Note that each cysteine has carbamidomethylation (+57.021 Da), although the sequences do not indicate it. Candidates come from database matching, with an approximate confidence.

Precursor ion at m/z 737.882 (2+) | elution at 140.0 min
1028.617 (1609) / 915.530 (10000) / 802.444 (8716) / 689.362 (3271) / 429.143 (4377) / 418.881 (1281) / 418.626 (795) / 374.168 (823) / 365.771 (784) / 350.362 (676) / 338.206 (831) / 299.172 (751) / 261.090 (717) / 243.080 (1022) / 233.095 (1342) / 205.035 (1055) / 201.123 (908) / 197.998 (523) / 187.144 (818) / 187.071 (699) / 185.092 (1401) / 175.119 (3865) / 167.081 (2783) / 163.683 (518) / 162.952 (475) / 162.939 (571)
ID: EMADILLNALTDR (confidence 0.99)
Calculated monoisotopic mass: 1473.7497 Da | Explained intensity: 73% | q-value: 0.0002 | Measured neutral mass: 1473.749 Da | Order not fixed by the main ion series: E1-M2, A3-D4, N8-D12
Annotation:
y1	175.119
internal AD	187.071
a2	233.095
b2-H2O	243.080
b2	261.090
internal LNA	299.172
y3-NH3	374.168
b4-H2O	429.143
y6	689.362
y7	802.444
y8	915.530
y9	1028.617

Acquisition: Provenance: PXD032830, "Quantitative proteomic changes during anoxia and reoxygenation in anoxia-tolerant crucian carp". The study asks how the proteome of the anoxia-tolerant crucian carp responds to anoxia and reoxygenation. Brain, heart and liver from fish kept in normoxia, five days of anoxia, or five days of anoxia plus one day of reoxygenation (six fish per group) were analysed by label-free proteomics. Sample details: organism: Carassius carassius. The protease used was trypsin. Analysis was carried out on Q Exactive.